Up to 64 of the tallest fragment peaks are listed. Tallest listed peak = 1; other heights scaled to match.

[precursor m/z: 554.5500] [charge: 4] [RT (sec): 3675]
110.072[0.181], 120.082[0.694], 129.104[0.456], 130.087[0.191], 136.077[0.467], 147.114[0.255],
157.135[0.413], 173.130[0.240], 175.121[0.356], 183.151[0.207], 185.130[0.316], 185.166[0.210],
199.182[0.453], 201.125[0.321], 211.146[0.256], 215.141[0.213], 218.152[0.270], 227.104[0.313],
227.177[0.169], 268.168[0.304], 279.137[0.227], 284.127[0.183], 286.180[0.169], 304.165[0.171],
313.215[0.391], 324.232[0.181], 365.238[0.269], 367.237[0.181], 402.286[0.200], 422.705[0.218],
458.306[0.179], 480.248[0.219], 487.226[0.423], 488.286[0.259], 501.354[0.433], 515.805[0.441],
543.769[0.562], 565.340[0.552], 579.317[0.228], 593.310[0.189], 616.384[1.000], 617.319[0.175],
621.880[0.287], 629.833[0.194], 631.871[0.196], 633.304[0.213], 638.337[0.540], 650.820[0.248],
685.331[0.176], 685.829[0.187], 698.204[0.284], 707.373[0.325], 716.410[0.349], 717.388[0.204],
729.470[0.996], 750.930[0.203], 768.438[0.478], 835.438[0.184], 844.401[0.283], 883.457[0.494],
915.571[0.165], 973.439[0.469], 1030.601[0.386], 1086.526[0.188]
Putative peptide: KGHYTEGAELVDSVLDVVRK
Conf.: 99%
Modifications: none
Molecular formula: C97H159N27O32
Monoisotopic mass: 2214.1644 Da
Error: +2.9 ppm
Observed mass: 2214.171 Da
Stretches of unproven order: K1-A8, S13-V14
Peak assignments:
147.114	y1
402.286	y3
501.354	y4
616.384	y5
729.470	y6
365.238	y6(2+)
915.571	y8
1030.601	y9
515.805	y9(2+)
565.340	y10(2+)
621.880	y11(2+)
844.401	b8
422.705	b8(2+)
973.439	b9
487.226	b9(2+)
1086.526	b10
543.769	b10(2+)
593.310	b11(2+)
650.820	b12(2+)
638.337	b18(3+)
129.104	y1-H2O
130.087	y1-NH3
685.331	b13-H2O(2+)
685.829	b13-NH3(2+)
110.072	imm. H
136.077	imm. Y

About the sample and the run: The sample was obtained from Homo sapiens. Fragmentation by HCD.